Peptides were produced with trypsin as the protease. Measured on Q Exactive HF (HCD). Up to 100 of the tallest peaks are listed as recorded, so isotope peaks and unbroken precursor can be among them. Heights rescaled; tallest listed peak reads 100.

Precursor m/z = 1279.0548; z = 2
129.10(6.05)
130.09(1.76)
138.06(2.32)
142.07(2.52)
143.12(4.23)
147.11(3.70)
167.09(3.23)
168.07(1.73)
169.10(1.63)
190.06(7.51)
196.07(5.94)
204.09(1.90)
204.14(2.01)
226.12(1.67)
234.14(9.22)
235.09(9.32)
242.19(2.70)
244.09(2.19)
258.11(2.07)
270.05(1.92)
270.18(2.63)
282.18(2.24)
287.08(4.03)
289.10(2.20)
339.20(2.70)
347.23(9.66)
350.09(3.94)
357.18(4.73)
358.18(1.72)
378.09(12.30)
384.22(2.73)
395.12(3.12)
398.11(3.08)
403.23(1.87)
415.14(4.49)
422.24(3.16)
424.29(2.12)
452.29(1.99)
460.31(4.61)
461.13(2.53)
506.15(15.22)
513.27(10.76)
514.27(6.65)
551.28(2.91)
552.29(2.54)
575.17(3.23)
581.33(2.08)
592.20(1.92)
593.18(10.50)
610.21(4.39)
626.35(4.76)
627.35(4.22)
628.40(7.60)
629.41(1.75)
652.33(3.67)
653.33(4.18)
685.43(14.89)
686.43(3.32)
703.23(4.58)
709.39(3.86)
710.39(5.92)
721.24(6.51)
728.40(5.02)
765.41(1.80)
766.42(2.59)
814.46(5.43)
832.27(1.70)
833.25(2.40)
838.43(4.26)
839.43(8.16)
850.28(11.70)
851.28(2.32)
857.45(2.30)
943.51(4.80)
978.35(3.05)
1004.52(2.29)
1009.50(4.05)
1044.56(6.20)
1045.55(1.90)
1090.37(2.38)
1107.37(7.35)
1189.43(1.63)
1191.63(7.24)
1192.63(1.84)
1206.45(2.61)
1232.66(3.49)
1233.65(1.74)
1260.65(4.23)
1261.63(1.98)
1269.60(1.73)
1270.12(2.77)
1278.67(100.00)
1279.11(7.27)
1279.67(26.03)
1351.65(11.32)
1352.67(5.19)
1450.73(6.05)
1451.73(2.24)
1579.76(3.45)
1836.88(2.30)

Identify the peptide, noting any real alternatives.
* (cam)-C(cam)C(cam)QSQEQEVC(cam)FTEEGPALISK, strong

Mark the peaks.
b3 (506.15), y7 (685.43), b2 (378.09), b6 (850.28), y12 (1351.65), b4 (593.18), y3 (347.23), y2 (234.14), y6 (628.40), a1 (190.06), b8 (1107.37), y11 (1191.63), b5 (721.24), y10 (1044.56), y1-H2O (129.10), y13 (1450.73), y8 (814.46), y9 (943.51), QEV internal (357.18), y4 (460.31), b5-H2O (703.23), a2 (350.09), y1 (147.11), y14 (1579.76), y7 isotope (686.43), b4-H2O (575.17), b7 (978.35), GPAL internal (339.20), b9 (1206.45), b6-NH3 (833.25), b8-NH3 (1090.37), b6 isotope (851.28), y16 (1836.88), PAL internal (282.18), y13 isotope (1451.73), C(cam)Q internal (289.10), QE internal (258.11), y11 isotope (1192.63), y1-NH3 (130.09), y6 isotope (629.41), QEV internal isotope (358.18), b6-H2O (832.27), GPA internal (226.12), PA internal (169.10), b9-NH3 (1189.43)

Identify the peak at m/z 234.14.
m/z 234.14 represents y2, namely the last 2 residues (SK), charge 1+.

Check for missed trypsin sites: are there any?
None were missed.

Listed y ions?
y1, y2, y3, y4, y6, y7, y8, y9, y10, y11, y12, y13, y14 and y16.

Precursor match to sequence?
The error is +0.8 ppm relative to the theoretical m/z of 1279.0538.